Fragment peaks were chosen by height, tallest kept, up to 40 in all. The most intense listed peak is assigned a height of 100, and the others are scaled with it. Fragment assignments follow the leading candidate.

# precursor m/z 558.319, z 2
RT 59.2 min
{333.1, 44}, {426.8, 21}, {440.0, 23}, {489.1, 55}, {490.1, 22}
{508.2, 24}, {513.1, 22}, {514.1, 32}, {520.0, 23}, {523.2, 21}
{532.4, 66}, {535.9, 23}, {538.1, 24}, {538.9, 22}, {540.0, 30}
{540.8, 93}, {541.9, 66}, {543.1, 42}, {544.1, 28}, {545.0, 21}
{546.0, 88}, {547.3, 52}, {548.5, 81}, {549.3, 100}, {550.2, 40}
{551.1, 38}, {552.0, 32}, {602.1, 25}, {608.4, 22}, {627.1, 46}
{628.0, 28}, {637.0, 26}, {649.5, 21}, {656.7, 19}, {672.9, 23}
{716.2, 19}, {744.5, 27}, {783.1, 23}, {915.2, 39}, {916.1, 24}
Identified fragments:
  549.3 precursor-H2O(2+)
  489.1 y5
  627.1 b6
  333.1 y3
  915.2 y9
  514.1 b5
  602.1 y6
  916.1 y9 isotope
  783.1 b8
  490.1 y5 isotope
Hits:
1. SIAELLGVDAK (0.85)
Mods: none | Cleavages seen: 4 of 10 | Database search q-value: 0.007 | Residues the ladder does not order: S1-I2, A3-L5, G7-V8, D9-K11

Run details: Peptides were generated by digestion with trypsin. Tandem mass spectra were obtained by CID. Expect fragment mass errors of up to 0.5 m/z.